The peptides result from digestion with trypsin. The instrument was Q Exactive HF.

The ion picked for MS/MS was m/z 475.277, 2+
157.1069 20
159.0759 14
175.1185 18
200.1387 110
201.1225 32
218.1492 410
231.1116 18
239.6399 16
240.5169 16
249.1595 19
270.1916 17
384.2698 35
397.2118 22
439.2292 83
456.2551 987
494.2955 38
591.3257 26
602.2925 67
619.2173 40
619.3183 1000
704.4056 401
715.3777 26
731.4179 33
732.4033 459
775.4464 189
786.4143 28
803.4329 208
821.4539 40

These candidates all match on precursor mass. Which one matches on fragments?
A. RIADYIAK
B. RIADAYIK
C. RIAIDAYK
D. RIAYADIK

A.

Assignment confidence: very strong
Fragment ions: 218.15 is y2, 494.30 is y4, 270.19 is b2, 456.26 is b4, 619.32 is b5, 732.40 is b6, 803.43 is b7, 200.14 is y2-H2O, 201.12 is y2-NH3, 439.23 is b4-NH3, 602.29 is b5-NH3, 715.38 is b6-NH3, 786.41 is b7-NH3, 591.33 is a5, 704.41 is a6, 775.45 is a7